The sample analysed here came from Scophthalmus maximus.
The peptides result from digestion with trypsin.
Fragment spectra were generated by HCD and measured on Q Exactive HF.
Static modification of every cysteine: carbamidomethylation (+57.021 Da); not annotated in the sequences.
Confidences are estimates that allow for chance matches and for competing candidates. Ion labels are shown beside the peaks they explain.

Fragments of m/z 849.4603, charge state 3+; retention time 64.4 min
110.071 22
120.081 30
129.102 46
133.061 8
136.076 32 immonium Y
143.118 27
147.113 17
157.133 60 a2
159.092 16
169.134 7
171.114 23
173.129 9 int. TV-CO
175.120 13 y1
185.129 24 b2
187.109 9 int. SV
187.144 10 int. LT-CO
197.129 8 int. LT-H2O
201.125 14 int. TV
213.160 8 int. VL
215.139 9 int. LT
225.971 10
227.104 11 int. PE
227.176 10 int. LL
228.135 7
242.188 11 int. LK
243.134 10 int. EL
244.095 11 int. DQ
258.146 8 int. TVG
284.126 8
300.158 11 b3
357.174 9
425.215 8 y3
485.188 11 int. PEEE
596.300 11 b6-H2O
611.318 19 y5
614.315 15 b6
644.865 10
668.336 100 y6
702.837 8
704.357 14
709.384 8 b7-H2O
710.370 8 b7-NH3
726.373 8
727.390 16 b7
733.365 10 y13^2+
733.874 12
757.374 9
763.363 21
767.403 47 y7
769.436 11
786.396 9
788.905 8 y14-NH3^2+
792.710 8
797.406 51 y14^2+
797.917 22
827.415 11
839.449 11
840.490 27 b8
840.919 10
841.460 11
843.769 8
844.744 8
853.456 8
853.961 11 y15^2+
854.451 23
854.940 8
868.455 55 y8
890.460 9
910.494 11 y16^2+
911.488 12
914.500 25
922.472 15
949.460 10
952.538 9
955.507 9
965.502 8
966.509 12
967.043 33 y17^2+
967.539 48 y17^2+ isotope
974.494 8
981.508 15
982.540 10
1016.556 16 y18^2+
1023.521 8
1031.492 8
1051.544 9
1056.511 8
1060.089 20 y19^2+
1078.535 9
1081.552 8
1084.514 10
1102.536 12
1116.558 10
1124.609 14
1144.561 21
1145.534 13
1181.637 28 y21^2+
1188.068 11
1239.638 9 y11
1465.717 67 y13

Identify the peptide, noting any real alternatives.
AIDQSVLLLKPEEELTVGSVYSR [99%]

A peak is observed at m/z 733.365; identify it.
Ion: y13^2+. m/z: 733.365. Corresponds to the last 13 residues (PEEELTVGSVYSR), charge 2+.